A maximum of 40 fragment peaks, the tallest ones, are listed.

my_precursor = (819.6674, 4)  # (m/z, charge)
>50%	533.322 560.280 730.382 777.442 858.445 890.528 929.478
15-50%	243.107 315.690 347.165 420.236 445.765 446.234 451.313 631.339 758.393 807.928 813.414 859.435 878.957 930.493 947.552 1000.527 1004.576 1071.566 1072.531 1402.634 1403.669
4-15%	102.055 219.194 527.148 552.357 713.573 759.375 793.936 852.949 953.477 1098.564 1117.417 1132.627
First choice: (+304.21)-DLPFIGGQEGGGTVAAVSDEAAAQGINVGDR (almost certain)
Mods: an iTRAQ 8-plex tag on the N-terminus
Molecular formula: C132[13C]7H223N40[15N]O50
Calculated mass: 3274.6373 Da
Matched intensity: 69%
Backbone bonds with an ion: 16 of 30
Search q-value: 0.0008
Species: Phaeodactylum tricornutum
Order not fixed by the main ion series: P3-F4, E9-V17, S18-E20, G25-I26, G29-R31
Peaks accounted for: 777.442 b4; 730.382 y7; 890.528 b5; 929.478 y9; 533.322 b2; 560.280 y5; 858.445 y8; 1000.527 y10; 1402.634 y14; 347.165 y3; 1071.566 y11; 243.107 int GGQ; 947.552 b6; 446.234 y4; 420.236 b1; 1004.576 b7; 1072.531 y23^2+; 1132.627 b8; 102.055 E immonium

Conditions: The sample originates from Phaeodactylum tricornutum. Sample conditions: material: cells. The digestion used trypsin. Mass spectrometer used: LTQ Orbitrap Velos.